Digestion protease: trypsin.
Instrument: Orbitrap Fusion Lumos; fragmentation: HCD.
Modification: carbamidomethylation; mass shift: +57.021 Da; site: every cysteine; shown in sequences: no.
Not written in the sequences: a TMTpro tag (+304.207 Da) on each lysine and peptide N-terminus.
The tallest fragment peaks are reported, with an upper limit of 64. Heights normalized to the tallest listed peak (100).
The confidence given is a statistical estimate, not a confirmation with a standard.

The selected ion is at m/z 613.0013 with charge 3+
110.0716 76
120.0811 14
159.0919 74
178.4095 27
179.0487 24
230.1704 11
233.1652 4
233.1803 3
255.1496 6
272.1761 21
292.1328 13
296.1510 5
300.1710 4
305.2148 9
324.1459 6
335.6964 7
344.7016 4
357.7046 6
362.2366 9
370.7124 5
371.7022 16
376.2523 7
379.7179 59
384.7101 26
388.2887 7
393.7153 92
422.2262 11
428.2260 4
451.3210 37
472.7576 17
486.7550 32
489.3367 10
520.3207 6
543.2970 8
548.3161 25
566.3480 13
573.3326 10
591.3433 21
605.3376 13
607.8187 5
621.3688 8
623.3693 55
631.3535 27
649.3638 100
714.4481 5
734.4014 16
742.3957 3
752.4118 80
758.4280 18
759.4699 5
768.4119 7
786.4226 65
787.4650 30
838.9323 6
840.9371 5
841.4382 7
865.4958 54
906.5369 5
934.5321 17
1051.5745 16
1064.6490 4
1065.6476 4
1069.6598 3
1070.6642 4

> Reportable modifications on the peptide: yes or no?
Nope.

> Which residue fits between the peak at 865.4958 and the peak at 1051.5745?
The residue mass of tryptophan (W) is 186.0793, which matches the gap of 186.0787.

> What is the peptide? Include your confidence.
GWTHWIEGDK (secure, 99%)

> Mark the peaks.
451.3210	y1
566.3480	y2
623.3693	y3
752.4118	y4
865.4958	y5
1051.5745	y6
362.2366	b1
548.3161	b2
649.3638	b3
786.4226	b4
393.7153	b4++
486.7550	b5++
543.2970	b6++
607.8187	b7++
734.4014	y4-H2O
631.3535	b3-H2O
768.4119	b4-H2O
384.7101	b4-H2O++
520.3207	a2
621.3688	a3
758.4280	a4
272.1761	int WI-CO
296.1510	int HW-CO
300.1710	int WI
324.1459	int HW
110.0716	immonium H
159.0919	immonium W
305.2148	intact tag

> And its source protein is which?
Retinoid-binding protein 7 (RBP7, Q96R05), residues 106 to 115.